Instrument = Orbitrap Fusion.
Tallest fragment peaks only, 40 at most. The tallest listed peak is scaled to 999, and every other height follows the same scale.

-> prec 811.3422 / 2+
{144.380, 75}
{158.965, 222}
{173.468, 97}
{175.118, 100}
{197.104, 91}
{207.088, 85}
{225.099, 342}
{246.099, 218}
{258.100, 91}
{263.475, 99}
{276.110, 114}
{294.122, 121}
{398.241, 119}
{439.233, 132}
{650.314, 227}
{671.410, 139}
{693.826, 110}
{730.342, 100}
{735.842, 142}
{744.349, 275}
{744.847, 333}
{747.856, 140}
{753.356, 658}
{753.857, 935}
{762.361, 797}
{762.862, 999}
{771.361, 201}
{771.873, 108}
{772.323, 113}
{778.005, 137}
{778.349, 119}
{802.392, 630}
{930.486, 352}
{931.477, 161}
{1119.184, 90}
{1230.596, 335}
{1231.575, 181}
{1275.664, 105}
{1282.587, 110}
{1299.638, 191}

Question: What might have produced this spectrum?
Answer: HSS[Phospho]GQDKPHETYR, probability 0.99

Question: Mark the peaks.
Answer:
- y1, 175.118
- a2, 197.104
- b2-18, 207.088
- b2, 225.099
- b3-98, 294.122
- y3, 439.233
- y11-98^2, 650.314
- y12-98^2, 693.826
- p-98^2, 762.361
- p-98^2 iso1, 762.862
- y6, 802.392
- y7, 930.486
- y7 iso1, 931.477
- y10, 1230.596

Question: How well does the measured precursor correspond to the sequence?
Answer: Taking 811.3414 as the calculated m/z, the error equals +1.0 ppm.

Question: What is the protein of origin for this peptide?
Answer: General transcription factor 3C polypeptide 1 (GTF3C1, Q12789), residues 601 to 613.